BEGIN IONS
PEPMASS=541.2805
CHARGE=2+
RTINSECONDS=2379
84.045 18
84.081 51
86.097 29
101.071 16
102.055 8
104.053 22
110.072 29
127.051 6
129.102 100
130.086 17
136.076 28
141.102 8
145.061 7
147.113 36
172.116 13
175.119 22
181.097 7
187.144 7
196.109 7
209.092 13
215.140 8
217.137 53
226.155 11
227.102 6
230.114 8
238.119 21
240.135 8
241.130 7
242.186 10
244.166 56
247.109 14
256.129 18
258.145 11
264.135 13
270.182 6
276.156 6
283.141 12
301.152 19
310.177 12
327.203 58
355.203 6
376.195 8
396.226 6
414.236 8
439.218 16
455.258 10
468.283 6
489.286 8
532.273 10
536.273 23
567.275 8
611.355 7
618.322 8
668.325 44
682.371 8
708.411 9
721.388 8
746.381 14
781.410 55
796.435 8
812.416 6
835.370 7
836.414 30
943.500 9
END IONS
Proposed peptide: (cam)-DKITQYEK
Confidence: about even
Lower-ranked matches: D(cam)KITQYEK [less likely]; DK(cam)ITQYEK [less likely]
Localization is not certain.
Source protein: Eukaryotic translation initiation factor 3 subunit J (EIF3J, O75822)
Residues: 165-172
Precursor neutral mass: 1080.546 Da
Peak annotations, assuming the first:
y1	147.11
y2	276.16
y3	439.22
y4	567.28
y5	668.33
y6	781.41
y7 2+	455.26
b2	301.15
b3	414.24
b4 2+	258.15
y1-H2O	129.10
y1-NH3	130.09
b2-H2O	283.14
b3-H2O	396.23
a1	145.06
precursor-H2O 2+	532.27
Imm-E-H2O	84.05
Imm-K-NH3	84.08
Imm-L/I	86.10
Imm-Q	101.07
Imm-E	102.06
Imm-Y	136.08

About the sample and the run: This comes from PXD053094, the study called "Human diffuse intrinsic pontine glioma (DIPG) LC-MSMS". In terms of species, the sample is from Homo sapiens. Sample conditions: material: anti-Flag immunoprecipitate from whole-cell lysate; extract: Flag affinity pull-down, SDS-PAGE gel bands. Cleaved with trypsin. The measurements used Q Exactive HF as the mass spectrometer and HCD for fragmentation.